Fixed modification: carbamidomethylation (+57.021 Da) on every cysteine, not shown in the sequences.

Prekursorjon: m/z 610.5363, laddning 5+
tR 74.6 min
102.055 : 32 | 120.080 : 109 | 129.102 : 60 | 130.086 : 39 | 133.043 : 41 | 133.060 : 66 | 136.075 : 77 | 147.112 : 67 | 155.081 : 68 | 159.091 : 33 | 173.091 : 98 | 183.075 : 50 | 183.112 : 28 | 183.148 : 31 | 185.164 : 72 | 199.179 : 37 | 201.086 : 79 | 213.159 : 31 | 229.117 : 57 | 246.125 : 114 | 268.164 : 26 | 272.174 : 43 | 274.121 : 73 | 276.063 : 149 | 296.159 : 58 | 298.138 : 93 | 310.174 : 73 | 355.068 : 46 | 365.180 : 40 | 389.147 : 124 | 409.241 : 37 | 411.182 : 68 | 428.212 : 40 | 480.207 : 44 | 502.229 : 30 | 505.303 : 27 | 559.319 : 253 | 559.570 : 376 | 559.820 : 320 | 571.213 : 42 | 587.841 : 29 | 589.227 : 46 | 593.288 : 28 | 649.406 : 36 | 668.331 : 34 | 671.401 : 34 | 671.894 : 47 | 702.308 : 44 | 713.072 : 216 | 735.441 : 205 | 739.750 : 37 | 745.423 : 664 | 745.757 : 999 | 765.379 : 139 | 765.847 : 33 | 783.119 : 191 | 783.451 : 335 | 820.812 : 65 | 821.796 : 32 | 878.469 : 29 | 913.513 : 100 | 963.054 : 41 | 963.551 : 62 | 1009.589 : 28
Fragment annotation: 147.112 is y1+, 310.174 is y2+, 409.241 is y3+, 671.401 is y11++, 735.441 is y12++, 713.072 is y18+++, 745.423 is y19+++, 783.119 is y20+++, 820.812 is y21+++, 201.086 is b2+, 589.227 is b5+, 702.308 is b6+, 129.102 is y1-H2O+, 130.086 is y1-NH3+, 183.075 is b2-H2O+, 296.159 is b3-H2O+, 411.182 is b4-H2O+, 571.213 is b5-H2O+, 102.055 is a1+, 173.091 is a2+, 389.147 is int(LDC), 502.229 is int(LDCI), 668.331 is int(PTRPTD), 133.043 is immonium C(cam), 136.075 is immonium Y, 745.757 is y19+++ isotope, 783.451 is y20+++ isotope
Possible identities:
  EALDCILPPTRPTDKPLRLPLQDVYK - fairly confident
Elemental formula: C137H226N36O40S; Theoretical neutral mass: 3047.6478 Da; Precursor mass error: -0.9 ppm; Share of listed intensity explained: 57%; Precursor neutral mass: 3047.645 Da; Stretches of unproven order: E1-A2, L3-C5, P9-D14, P16-D23

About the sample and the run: The sample under study is from Homo sapiens. Recorded for this sample: extract: whole proteome; method: triplex SILAC (light/medium/heavy), basic reversed-phase fractionation, Q Exactive; silac mix: light lenalidomide 1 uM, medium lenalidomide 10 uM, heavy DMSO; fraction: 21. Fragmentation used: HCD.